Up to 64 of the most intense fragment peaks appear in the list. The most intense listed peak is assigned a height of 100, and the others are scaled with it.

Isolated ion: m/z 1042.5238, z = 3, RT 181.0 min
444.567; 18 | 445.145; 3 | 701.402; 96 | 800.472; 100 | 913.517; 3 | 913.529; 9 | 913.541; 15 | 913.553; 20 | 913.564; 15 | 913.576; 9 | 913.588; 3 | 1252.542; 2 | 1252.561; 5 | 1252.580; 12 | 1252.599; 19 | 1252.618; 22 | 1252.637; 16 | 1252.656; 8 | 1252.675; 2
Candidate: [TMT6plex]-LTEQVLNTVDGISC[Carbamidomethyl]NPVQGAMYSFPR [60%]; alternatively something unlisted [40%]
Measured neutral mass: 3124.550 Da
Peak labels: 701.402: b(4) | 800.472: b(5) | 913.553: b(6) | 1252.618: y(11)

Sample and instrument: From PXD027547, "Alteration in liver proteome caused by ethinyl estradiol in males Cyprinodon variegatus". This sample is of Cyprinodon variegatus origin. Sample conditions: run type: fraction series; material: liver; sex: male; TMT mix: 5 ethinyl estradiol 100 ng/L pools and 5 solvent control (DMSO) pools; time: 7 days exposure. Digestion: trypsin. Instrument = LTQ Orbitrap Elite.